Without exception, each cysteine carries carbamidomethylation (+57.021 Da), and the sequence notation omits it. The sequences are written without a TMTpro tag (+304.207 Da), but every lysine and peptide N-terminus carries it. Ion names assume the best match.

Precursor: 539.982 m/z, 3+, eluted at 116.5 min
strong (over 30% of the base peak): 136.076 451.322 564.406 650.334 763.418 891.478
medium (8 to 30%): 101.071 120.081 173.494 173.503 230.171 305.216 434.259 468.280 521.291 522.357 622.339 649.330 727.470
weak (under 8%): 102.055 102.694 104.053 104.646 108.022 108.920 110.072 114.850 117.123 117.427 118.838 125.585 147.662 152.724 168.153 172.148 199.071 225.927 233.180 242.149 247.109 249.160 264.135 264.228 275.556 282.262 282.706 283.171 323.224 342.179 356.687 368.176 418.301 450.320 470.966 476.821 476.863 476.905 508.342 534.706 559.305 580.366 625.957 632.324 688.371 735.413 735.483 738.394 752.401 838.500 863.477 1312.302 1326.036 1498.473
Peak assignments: y(1) +K 451.322 | y(2) +L 564.406 | y(2)++ 282.706 | y(3) +Y 727.470 | b(1) +E 434.259 | b(2) +S 521.291 | b(3) +E 650.334 | b(4) +I 763.418 | b(5) +Q 891.478 | y(4)-NH3 838.500 | b(3)-H2O 632.324 | a(3) 622.339 | a(5) 863.477 | IQ internal 242.149 | Imm-Q 101.071 | Imm-E 102.055 | Imm-Y 136.076 | whole tag 305.216
Interpretation: ESEIQYLK
Confidence: 99%
Alternative assignments: none
Chemical formula: C61[13C]14H122N12[15N]4O22
Calculated mass: 1616.9271 Da
Source protein: Myosin phosphatase Rho-interacting protein (Mprip, P97434)
Residues: 909-916
Organism: Mus musculus
Observed mass: 1616.924 Da
Stretches of unproven order: none

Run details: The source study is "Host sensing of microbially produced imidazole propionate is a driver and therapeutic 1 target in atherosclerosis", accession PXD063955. Species: Mus musculus. Peptides were produced with trypsin as the protease. Data were collected with HCD fragmentation on Orbitrap Fusion.